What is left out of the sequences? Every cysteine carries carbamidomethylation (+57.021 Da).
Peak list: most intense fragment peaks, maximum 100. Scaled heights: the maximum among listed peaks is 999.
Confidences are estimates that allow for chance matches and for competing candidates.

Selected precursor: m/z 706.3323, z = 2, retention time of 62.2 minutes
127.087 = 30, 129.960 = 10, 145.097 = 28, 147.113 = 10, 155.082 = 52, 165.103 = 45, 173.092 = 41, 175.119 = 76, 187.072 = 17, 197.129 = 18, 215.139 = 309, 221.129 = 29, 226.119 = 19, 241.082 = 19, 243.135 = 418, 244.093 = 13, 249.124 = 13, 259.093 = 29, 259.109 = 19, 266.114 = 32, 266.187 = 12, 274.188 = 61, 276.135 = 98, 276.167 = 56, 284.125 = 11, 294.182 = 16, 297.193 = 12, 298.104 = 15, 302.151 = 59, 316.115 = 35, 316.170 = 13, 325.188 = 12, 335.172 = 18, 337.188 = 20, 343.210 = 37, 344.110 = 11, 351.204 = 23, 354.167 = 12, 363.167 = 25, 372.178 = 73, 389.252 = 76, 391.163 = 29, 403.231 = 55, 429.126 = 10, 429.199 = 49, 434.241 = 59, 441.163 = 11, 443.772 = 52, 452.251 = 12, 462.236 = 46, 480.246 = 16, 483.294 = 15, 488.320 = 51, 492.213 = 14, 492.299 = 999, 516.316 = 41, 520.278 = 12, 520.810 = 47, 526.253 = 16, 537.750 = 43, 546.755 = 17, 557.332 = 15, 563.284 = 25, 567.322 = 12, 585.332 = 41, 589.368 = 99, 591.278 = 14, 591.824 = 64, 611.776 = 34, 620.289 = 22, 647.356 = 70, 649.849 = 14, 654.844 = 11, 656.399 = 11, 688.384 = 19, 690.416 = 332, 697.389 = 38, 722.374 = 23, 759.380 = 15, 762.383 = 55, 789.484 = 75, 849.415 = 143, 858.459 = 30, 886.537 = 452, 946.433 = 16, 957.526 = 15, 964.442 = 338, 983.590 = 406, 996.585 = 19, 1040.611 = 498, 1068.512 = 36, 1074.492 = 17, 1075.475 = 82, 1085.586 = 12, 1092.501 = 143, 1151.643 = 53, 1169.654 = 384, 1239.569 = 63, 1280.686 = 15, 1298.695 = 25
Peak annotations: 175.119 (y1 +R), 274.188 (y2 +V), 403.231 (y3 +E), 516.316 (y4 +L), 647.356 (y5 +M), 762.383 (y6 +D), 849.415 (y7 +S), 964.442 (y8 +D), 1092.501 (y9 +Q), 546.755 (y9^2+), 1239.569 (y10 +F), 620.289 (y10^2+), 173.092 (b2 +AT), 946.433 (y8-H2O), 1074.492 (y9-H2O), 1075.475 (y9-NH3), 537.750 (y9-H2O^2+), 611.776 (y10-NH3^2+), 155.082 (b2-H2O), 302.151 (b3-H2O), 145.097 (a2), 391.163 (internal FQD), 492.213 (internal TFQD)
Possible peptides:
1. ATFQDSDMLEVR (secure)
Chemical formula: C59H94N16O22S
Precursor error: +3.6 ppm
Backbone bonds with an ion: 10 of 11
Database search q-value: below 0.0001
Source protein: Dihydroorotate dehydrogenase (quinone), mitochondrial (Dhodh, G3HAH3)
Taxon: Cricetulus griseus
Measured neutral mass: 1410.650 Da
Likely interfering peptide: LEEGPPVTTVLTR, charge 2, m/z 706.40; its peaks: 243.135 (b2), 276.167 (y2), 372.178 (b3), 389.252 (y3), 429.199 (b4), 488.320 (y4), 526.253 (b5), 589.368 (y5), 690.416 (y6), 722.374 (b7), 789.484 (y7), 886.537 (y8), 983.590 (y9), 1040.611 (y10), 1169.654 (y11), 1298.695 (y12)

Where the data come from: Source organism: Cricetulus griseus. Conditions of this sample: strain: CHO-K1GS (non-antibody producing); material: cell pellet; medium: CD FortiCHO with 4 mM L-glutamine; treatment: cycloheximide before harvest; dose: 100 µg/ml for 5 min; time: 96 h (exponential phase). enzyme=trypsin. Spectra were acquired by HCD fragmentation; the instrument was Orbitrap Eclipse.